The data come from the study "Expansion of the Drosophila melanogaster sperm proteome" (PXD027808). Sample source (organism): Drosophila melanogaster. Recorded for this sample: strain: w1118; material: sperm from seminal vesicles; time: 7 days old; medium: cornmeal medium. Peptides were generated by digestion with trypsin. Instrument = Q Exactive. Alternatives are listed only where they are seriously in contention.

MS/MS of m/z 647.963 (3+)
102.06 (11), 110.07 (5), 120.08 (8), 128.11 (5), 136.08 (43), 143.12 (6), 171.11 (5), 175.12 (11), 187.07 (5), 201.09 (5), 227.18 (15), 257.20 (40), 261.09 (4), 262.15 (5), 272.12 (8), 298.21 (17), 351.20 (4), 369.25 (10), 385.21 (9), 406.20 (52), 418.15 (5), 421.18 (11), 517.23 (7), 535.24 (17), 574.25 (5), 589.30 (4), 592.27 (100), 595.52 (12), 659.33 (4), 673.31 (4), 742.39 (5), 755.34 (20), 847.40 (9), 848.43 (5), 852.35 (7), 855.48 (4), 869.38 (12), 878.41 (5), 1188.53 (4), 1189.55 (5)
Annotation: 102.06 (imm. E), 136.08 (imm. Y), 143.12 (int AV-CO), 171.11 (int AV), 175.12 (y(1)), 187.07 (int GE), 262.15 (y(2)), 406.20 (y(4)), 418.15 (int WC[+57.0215]A), 535.24 (y(5)), 592.27 (y(6)), 659.33 (b(5)), 852.35 (y(8)-NH3), 869.38 (y(8))
Sequence: IKWC[+57.0215]AVGEENYGEGSSR [0.99]
Modifications: carbamidomethylation on C4
Chemical formula: C82H124N24O29S
Explained intensity: 55%
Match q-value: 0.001
Protein: Aconitate hydratase, mitochondrial (mAcon2, Q8T4D6)
Protein positions: 653-669
Observed mass: 1940.867 Da